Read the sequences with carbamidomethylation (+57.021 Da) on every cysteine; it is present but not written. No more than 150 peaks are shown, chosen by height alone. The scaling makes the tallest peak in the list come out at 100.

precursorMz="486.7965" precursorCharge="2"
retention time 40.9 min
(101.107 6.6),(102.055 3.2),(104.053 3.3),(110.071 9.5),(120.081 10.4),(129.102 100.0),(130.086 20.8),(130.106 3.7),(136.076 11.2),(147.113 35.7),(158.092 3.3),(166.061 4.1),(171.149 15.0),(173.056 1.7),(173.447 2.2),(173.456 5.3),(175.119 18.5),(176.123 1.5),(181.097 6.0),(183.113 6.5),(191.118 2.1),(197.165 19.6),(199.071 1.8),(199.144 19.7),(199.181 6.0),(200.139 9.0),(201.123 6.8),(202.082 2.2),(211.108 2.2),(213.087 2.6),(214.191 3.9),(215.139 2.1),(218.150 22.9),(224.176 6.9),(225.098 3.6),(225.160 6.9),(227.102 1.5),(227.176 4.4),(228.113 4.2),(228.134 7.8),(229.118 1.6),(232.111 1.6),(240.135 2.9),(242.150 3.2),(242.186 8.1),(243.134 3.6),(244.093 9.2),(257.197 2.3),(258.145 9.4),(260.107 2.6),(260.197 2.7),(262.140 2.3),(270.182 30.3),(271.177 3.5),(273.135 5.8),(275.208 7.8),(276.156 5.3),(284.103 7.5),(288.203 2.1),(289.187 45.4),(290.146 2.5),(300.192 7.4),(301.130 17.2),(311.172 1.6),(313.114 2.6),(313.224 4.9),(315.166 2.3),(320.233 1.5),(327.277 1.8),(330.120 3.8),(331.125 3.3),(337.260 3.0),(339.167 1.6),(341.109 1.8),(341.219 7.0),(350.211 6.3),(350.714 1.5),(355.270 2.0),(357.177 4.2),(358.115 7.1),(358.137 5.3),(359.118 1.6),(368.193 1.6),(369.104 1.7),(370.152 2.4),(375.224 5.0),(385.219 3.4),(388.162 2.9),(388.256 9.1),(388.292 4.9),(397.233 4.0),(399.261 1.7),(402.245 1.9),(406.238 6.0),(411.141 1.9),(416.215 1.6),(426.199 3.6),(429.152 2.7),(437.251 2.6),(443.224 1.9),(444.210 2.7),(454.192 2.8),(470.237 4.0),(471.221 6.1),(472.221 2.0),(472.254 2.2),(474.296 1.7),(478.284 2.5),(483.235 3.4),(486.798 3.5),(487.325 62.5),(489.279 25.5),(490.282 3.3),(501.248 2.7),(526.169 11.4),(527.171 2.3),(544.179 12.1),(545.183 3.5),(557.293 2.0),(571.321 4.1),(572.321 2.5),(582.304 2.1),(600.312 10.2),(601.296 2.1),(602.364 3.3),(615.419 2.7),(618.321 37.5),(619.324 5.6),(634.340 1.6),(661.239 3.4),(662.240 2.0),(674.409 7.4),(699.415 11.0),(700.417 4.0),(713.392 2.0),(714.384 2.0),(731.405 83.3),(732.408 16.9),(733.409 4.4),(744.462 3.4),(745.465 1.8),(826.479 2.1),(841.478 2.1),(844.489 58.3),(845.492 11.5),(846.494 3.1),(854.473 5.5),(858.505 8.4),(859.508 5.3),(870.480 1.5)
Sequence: KLIESNLR
Confidence in the match: very strong, 99%
Close rivals: none close
Intensity explained: 31%; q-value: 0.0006; Protein's organism: Fusobacterium nucleatum; Order not fixed by the main ion series: none
Fragment assignments: y1+ +R (175.12), y2+ +L (288.20), y3+ +N (402.25), y4+ +S (489.28), y5+ +E (618.32), y6+ +I (731.41), y7+ +L (844.49), b2+ +KL (242.19), b3+ +I (355.27), y1-NH3+ (158.09), y2-NH3+ (271.18), y3-NH3+ (385.22), y4-NH3+ (472.25), y5-H2O+ (600.31), y5-NH3+ (601.30), y6-H2O+ (713.39), y6-NH3+ (714.38), y7-H2O+ (826.48), b2-H2O+ (224.18), b2-NH3+ (225.16), b3-H2O+ (337.26), a1+ (101.11), a2+ (214.19), a3+ (327.28), precursor-NH3++ (478.28), precursor++ (486.80), internal ESN-H2O (313.11), internal SNL (315.17), internal ESN (331.13), internal IESN (444.21), imm. E (102.06), y1+ isotope (176.12), y4+ isotope (490.28), y5+ isotope (619.32), y6+ isotope (732.41), y6+ 2nd isotope (733.41), y7+ isotope (845.49), y7+ 2nd isotope (846.49)

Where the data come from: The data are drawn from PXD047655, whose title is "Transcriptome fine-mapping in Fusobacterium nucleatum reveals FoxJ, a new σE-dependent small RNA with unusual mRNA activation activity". Source organism: Fusobacterium nucleatum subsp. nucleatum ATCC 23726. Proteins were cut into peptides with trypsin. Peptides were fragmented with HCD and the spectra were recorded on Orbitrap Fusion.